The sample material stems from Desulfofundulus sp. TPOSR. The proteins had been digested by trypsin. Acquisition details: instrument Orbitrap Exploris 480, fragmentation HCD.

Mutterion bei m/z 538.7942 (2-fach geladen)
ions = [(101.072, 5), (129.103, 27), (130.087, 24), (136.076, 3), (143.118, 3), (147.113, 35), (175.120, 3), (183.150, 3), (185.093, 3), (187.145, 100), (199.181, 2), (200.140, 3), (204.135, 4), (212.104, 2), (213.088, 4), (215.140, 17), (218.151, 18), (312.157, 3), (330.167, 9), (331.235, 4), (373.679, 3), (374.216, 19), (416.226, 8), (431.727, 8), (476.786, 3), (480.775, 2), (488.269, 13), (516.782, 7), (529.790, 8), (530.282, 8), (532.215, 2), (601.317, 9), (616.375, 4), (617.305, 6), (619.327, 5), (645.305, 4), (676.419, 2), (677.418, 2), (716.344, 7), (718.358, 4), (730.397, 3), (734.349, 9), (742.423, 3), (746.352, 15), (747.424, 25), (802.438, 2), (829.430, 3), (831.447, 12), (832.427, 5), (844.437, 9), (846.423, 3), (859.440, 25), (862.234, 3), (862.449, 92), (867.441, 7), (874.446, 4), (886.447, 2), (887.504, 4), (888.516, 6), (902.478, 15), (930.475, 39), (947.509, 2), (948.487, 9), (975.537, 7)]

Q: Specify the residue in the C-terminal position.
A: K = lysine.

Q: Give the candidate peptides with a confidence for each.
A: TLDMRELAK
Conf.: high, 99%
Lower-ranked matches: none in contention

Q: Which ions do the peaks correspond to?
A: 129.103 is y(1)-H2O; 130.087 is y(1)-NH3; 147.113 is y(1); 187.145 is a(2); 200.140 is y(2)-H2O; 215.140 is b(2); 218.151 is y(2); 312.157 is b(3)-H2O; 330.167 is b(3); 331.235 is y(3); 373.679 is b(6)^2; 374.216 is y(6)^2; 431.727 is y(7)^2; 488.269 is y(8)^2; 529.790 is precursor-H2O^2; 530.282 is precursor-NH3^2; 616.375 is y(5); 617.305 is b(5); 718.358 is a(6); 730.397 is y(6)-NH3; 746.352 is b(6); 747.424 is y(6); 831.447 is a(7); 844.437 is y(7)-H2O; 859.440 is b(7); 862.449 is y(7); 902.478 is a(8); 930.475 is b(8); 975.537 is y(8)

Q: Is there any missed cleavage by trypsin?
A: Yes, 1: after R5.

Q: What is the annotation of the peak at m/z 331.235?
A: That's y(3) at m/z 331.235, in other words the last 3 residues (LAK), charge 1+.

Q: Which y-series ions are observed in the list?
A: y1, y2, y3, y5, y6, y7 and y8.

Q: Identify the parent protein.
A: 3-isopropylmalate dehydratase small subunit (leuD, A0A1M6IT39, Desulfofundulus thermosubterraneus), residues 28 to 36.